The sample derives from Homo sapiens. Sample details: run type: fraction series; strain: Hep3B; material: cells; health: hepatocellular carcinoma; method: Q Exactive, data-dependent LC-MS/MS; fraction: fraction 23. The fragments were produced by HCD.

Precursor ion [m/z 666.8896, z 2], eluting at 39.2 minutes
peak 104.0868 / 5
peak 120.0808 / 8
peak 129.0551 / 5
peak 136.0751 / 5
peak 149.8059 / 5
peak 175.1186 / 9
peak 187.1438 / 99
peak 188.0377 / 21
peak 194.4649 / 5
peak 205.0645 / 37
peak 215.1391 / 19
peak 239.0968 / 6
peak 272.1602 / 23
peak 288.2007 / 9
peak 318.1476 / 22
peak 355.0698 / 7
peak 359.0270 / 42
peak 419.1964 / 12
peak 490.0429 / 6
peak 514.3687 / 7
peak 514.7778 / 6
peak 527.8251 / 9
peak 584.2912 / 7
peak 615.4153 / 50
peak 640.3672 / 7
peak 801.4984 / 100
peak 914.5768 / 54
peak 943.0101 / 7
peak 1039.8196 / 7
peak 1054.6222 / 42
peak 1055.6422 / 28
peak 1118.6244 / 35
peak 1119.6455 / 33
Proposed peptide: TLGM(+15.99)IWTIILR
Reliability: 0.99
Not ruled out: nothing close
Modifications: oxidation on M4
Molecular formula: C62H105N15O15S
Monoisotopic mass: 1331.7635 Da
Error: +0.8 ppm
Intensity explained: 65%
Bonds covered: 8 of 10
Measured neutral mass: 1331.765 Da
Stretches of unproven order: T1-L2
Fragment assignments:
175.1186	y1
187.1438	a2
205.0645	GM(+15.99) internal
215.1391	b2
272.1602	b3
288.2007	y2
318.1476	LGM(+15.99) internal
419.1964	b4
514.3687	y4
615.4153	y5
801.4984	y6
914.5768	y7
1118.6244	y9